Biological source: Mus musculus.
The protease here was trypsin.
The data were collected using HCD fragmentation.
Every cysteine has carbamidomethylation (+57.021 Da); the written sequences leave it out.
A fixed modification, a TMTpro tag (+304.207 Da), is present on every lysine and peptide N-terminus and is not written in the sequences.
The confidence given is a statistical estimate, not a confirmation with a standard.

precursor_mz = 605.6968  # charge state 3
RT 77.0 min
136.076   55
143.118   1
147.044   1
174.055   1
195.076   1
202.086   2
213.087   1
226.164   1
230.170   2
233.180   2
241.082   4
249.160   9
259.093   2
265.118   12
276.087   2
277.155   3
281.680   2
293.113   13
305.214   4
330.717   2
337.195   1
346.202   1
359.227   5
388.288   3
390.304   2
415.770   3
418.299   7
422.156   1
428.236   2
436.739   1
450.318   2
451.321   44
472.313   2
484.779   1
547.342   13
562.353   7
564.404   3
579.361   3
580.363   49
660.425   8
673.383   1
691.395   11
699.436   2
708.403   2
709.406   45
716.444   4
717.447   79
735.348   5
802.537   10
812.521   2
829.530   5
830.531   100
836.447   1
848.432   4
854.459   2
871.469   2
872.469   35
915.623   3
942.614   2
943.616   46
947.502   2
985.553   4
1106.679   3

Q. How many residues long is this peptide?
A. Residues: 10.

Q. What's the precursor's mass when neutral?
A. 1814.069 Da, calculated as (m/z − 1.00728) × 3.

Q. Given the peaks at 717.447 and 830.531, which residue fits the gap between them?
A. Gap of 113.084 observed, consistent with residue mass 113.084 for leucine or isoleucine (L/I).

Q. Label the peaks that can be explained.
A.
imm Y 136.076
y1(2+) 226.164
internal-EE-18 241.082
internal-LY-28 249.160
internal-EE 259.093
internal-YE-28 265.118
internal-LY 277.155
y2-18(2+) 281.680
internal-YE 293.113
tag ion 305.214
y3-18(2+) 346.202
a1 390.304
b1 418.299
internal-YEE 422.156
y4(2+) 436.739
y1 451.321
b2 547.342
y2-18 562.353
y2 580.363
b3 660.425
y3-18 691.395
b4-18 699.436
y3 709.406
b4 717.447
a5 802.537
b5-18 812.521
b5 830.531
y4-18 854.459
y4 872.469
a6 915.623
b6 943.616
y5 985.553
b7 1106.679

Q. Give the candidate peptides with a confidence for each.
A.
* IELGLLYEEK: 99%

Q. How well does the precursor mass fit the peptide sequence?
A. Computed m/z 605.6968, giving 0.0 ppm error.

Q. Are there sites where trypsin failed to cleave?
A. None.

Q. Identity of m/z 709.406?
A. The ion y3 accounts for m/z 709.406: the last 3 residues (EEK), charge 1+.

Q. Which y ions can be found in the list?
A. y1, y2, y3, y4 and y5.